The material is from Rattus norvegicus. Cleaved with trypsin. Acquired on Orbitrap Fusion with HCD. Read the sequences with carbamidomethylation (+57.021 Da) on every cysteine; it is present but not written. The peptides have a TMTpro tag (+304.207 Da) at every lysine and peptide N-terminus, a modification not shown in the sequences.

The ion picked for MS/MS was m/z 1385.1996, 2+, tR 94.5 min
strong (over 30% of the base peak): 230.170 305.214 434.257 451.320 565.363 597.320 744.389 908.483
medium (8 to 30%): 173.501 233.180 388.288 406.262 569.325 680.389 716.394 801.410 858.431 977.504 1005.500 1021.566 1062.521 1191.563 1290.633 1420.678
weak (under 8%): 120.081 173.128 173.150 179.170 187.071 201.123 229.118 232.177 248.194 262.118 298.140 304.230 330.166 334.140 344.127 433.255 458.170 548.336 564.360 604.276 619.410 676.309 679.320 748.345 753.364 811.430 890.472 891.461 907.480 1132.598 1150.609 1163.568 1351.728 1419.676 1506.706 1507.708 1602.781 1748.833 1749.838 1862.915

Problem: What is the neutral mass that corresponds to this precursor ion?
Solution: The m/z less the proton mass (1.00728), all multiplied by 2, is 2768.385 Da.

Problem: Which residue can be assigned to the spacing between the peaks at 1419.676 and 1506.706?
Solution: The two peaks differ by 87.030; this matches serine (S), residue mass 87.032.

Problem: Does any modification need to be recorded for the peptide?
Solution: None.

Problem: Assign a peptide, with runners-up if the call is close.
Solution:
- EYFGGFGEVESIELPMDNK - 0.99

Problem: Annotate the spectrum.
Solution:
120.081 Imm-F
173.128 int(SI-CO)
187.071 int(GE)
201.123 int(SI)
229.118 int(EV)
262.118 int(FGG)
305.214 tag ion
330.166 int(ESI)
334.140 int(FGE)
344.127 int(PMD)
406.262 a1
434.257 b1
451.320 y1
458.170 int(PMDN)
548.336 y2-NH3
565.363 y2
569.325 a2
597.320 b2
680.389 y3
716.394 a3
744.389 b3
801.410 b4
811.430 y4
858.431 b5
890.472 y5-H2O
891.461 y5-NH3
908.483 y5
977.504 a6
1005.500 b6
1021.566 y6
1062.521 b7
1132.598 y7-H2O
1150.609 y7
1163.568 a8
1191.563 b8
1290.633 b9
1419.676 b10
1420.678 b10 isotope
1506.706 b11
1507.708 b11 isotope
1748.833 b13

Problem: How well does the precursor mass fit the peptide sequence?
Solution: Calculation gives m/z 1385.2005, hence an error of -0.6 ppm.

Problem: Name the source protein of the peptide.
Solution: Heterogeneous nuclear ribonucleoprotein D0 (Hnrnpd, Q9JJ54), residues 198 to 216; number of other genes with the same peptide: 1.

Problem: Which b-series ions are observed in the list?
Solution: b1, b2, b3, b4, b5, b6, b7, b8, b9, b10, b11 and b13.

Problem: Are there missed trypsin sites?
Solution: Missed sites: 0.